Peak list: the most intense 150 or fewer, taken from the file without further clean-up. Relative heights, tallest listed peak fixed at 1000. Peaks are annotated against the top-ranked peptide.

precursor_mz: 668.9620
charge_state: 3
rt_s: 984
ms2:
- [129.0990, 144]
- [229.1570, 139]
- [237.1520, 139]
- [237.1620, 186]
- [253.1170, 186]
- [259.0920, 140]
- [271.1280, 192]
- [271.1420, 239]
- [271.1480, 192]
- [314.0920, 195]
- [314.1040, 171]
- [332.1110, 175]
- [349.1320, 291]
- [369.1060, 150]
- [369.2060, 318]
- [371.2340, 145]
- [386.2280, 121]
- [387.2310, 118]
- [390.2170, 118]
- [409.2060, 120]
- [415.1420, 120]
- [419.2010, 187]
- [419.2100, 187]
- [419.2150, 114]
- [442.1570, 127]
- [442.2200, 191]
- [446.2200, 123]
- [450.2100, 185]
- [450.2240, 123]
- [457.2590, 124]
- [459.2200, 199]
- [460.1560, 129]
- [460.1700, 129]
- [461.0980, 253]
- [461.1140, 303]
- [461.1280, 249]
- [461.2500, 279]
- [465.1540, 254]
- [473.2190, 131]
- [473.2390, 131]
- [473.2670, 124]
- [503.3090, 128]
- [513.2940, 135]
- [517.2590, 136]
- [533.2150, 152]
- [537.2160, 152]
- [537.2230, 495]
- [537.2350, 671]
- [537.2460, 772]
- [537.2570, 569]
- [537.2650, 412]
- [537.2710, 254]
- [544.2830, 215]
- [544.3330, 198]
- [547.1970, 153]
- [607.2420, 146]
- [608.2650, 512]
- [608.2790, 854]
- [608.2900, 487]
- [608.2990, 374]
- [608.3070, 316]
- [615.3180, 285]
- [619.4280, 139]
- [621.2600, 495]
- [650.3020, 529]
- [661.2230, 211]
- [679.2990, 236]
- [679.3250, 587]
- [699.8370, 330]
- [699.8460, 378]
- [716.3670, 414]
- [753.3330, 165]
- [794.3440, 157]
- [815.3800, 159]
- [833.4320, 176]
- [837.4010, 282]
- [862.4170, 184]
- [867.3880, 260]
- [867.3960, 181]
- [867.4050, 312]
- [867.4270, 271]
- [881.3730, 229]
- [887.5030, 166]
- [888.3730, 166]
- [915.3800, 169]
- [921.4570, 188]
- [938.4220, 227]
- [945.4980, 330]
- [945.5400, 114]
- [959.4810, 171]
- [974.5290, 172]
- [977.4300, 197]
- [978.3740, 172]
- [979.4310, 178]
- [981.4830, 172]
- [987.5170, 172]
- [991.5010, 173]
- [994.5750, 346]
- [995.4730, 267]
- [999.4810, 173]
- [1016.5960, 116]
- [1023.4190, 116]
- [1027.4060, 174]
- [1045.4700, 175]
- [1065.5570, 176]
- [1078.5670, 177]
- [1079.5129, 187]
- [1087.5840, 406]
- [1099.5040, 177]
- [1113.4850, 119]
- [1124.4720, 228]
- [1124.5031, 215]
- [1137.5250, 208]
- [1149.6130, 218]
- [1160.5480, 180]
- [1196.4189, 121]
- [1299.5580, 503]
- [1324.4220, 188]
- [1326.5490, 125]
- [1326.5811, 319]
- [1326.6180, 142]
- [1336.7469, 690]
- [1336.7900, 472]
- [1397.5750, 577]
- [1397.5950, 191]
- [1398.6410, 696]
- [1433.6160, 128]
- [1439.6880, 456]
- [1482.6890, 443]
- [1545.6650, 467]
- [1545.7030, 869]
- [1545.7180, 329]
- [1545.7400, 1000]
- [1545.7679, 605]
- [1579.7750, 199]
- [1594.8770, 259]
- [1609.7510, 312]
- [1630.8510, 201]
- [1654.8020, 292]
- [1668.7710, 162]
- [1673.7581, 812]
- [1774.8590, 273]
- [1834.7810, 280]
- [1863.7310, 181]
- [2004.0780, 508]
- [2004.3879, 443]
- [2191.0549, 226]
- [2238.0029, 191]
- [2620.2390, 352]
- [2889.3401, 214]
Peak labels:
450.2100  y3 +QRM[Oxidation]
537.2460  y4 +S
608.2790  y5 +A
679.3250  y6 +A
794.3440  y7 +D
881.3730  y8 +S
1299.5580  y11 +RFD
650.3020  y11 2+
1398.6410  y12 +V
699.8370  y12 2+
1545.7180  y13 +F
1673.7581  y14 +Q
837.4010  y14 2+
1774.8590  y15 +T
332.1110  b3 +DDT
460.1700  b4 +Q
607.2420  b5 +F
862.4170  b7 +VR
1124.5031  b9 +FD
1326.5811  b11 +SD
1397.5950  b12 +A
544.2830  y5-CH4SO
615.3180  y6-CH4SO
978.3740  y9-H2O
314.0920  b3-H2O
442.1570  b4-H2O
991.5010  b8-H2O
419.2010  RFD internal
Peptide candidates:
  DDTQFVRFDSDAASQRM[Oxidation] (confident, 99%)
Protein: HLA class I histocompatibility antigen, A alpha chain (HLA-A, P04439)
Protein positions: 53-69
Protein's organism: Homo sapiens
Measured neutral mass: 2003.864 Da
Stretches of unproven order: F8-D9, Q15-M17

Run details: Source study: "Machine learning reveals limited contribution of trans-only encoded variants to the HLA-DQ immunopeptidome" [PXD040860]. Source species: Homo sapiens. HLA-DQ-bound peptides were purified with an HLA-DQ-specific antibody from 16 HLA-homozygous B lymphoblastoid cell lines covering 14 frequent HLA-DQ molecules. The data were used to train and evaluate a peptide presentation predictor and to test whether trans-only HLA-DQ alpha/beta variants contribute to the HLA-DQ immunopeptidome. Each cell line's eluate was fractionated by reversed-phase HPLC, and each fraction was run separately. Recorded for this sample: run type: fraction series; strain: IHW09031; material: HLA-homozygous B lymphoblastoid cells; medium: RPMI with 15% fetal bovine serum and sodium pyruvate; extract: HLA-DQ-bound peptides (SPVL3 antibody affinity eluate); fraction: RP-HPLC fraction 21. The analysis was done without digesting the sample with a protease. The mass spectrometer used for acquisition was TripleTOF 5600.